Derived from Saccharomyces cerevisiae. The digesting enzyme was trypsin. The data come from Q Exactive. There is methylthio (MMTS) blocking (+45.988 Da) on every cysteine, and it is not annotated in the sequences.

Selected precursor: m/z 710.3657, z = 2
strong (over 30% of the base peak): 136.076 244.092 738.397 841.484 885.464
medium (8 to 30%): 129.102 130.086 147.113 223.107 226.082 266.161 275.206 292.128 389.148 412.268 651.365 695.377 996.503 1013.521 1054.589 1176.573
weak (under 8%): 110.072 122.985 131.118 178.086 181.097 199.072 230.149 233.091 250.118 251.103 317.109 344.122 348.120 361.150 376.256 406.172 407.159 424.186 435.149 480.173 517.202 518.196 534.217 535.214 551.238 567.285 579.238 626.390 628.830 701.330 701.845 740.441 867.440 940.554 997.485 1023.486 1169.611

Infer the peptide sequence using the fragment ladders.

The precursor's neutral mass is 1418.717 Da, given m/z 710.3657 and charge 2+.

Stepping through the y ions from the C-terminus, beginning from water plus a proton (19.018):
y1 147.113: +128.095 = K
y2 275.206: +128.093 = K
y3 412.268: +137.062 = H
y5 626.390: +214.122 = possibly L/I + T (order not shown)
y6 740.441: +114.051 = N
y7 841.484: +101.043 = T
y8 940.554: +99.070 = V
y9 1054.589: +114.035 = N
y10 1169.611: +115.022 = D
Subtracting the last y ion from MH+: 250.11 = possibly S + Y (order not shown)

b ladder, starting at 1.007 for a proton, read from the N-terminus:
b2 251.103: +250.096 = possibly S + Y (order not shown)
b4 480.173: +229.070 = possibly D + N (order not shown)
b5 579.238: +99.065 = V

Combined: [250.096]DNVTN[214.122]HKK. These steps give only the mass of each gap.

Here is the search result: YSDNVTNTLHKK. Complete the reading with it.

YS weighs 250.095, for the gap of 250.096.
TL weighs 214.132, for the gap of 214.122.
Peptide mass: 1418.715 Da (calculated).

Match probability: 0.99
Ion assignments: 110.072 (Imm-H), 129.102 (y1-H2O), 130.086 (y1-NH3), 136.076 (Imm-Y), 147.113 (y1), 223.107 (a2), 233.091 (b2-H2O), 251.103 (b2), 266.161 (internal HK), 275.206 (y2), 317.109 (internal SDN), 348.120 (b3-H2O), 412.268 (y3), 480.173 (b4), 579.238 (b5), 626.390 (y5), 628.830 (y11 2+), 701.845 (precursor-NH3 2+), 740.441 (y6), 841.484 (y7), 940.554 (y8), 1054.589 (y9), 1169.611 (y10)